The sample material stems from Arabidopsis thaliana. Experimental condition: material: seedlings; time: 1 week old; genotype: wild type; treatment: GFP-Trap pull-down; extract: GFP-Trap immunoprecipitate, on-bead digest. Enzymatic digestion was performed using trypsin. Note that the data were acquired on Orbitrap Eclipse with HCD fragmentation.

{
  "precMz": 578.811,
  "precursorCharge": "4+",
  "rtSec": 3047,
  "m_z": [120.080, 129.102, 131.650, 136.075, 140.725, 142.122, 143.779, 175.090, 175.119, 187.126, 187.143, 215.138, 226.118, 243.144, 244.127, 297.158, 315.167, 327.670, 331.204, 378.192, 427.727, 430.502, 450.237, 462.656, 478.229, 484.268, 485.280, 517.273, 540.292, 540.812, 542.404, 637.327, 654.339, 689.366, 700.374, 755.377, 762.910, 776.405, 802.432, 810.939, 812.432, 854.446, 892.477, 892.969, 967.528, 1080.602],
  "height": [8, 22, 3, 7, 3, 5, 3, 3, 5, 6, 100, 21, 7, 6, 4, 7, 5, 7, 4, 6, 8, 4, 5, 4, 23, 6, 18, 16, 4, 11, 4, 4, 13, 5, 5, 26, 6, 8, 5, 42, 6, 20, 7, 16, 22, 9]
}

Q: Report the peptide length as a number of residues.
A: Residues: 21.

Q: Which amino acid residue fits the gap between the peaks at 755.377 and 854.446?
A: The peaks are 99.069 apart, matching valine (V) with residue mass 99.068.

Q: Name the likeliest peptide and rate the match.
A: TLADKYPSENLLLVTHGEGVR (confident)

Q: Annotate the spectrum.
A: [(187.14, "a2"), (810.94, "y15++"), (755.38, "y7"), (478.23, "int. ADKY"), (967.53, "y9"), (215.14, "b2"), (854.45, "y8"), (517.27, "y5"), (654.34, "y6"), (540.81, "y10++"), (1080.60, "y10"), (427.73, "y8++"), (327.67, "y6++"), (892.48, "y16++"), (136.08, "imm Y"), (484.27, "y9++"), (378.19, "y7++"), (315.17, "int. ADK"), (175.12, "y1"), (802.43, "y15-NH3++"), (331.20, "y3"), (244.13, "int. DK")]

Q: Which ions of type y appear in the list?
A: y1, y3, y5, y6, y7, y8, y9, y10, y15 and y16.

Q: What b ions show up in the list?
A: b2.

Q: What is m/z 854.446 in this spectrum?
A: mz=854.446; ion=y8; description=the last 8 residues (VTHGEGVR), charge 1+

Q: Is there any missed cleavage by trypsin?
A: The number of missed sites is 1: after K5.